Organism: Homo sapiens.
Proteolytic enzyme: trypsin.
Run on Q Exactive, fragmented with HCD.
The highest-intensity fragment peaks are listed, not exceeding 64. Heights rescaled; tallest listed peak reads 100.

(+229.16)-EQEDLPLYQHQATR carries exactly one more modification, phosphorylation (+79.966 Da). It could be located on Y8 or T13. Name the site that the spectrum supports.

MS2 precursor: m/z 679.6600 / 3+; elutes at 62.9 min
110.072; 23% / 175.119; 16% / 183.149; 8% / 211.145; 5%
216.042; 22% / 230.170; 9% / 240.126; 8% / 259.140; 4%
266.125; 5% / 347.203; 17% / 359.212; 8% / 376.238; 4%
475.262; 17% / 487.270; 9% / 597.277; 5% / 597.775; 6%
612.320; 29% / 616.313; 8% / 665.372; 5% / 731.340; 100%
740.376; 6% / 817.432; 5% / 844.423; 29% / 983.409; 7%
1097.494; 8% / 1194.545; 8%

It sits on Y8: (+229.16)-EQEDLPLY(+79.97)QHQATR. Ion evidence (y3 at 347.203, y4 at 475.262 and y5 at 612.320) fits Y8, not T13.

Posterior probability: 0.99
Peak annotations: H immonium 110.072 | y1 175.119 | internal-LP-CO 183.149 | internal-LP 211.145 | Y(ph) immonium 216.042 | intact tag 230.170 | y2-NH3 259.140 | internal-QH 266.125 | y3 347.203 | b1 359.212 | y4 475.262 | b2 487.270 | y9++ 597.277 | y9++ 13C 597.775 | y5 612.320 | b3 616.313 | b4 731.340 | y6 740.376 | b5 844.423 | y7 983.409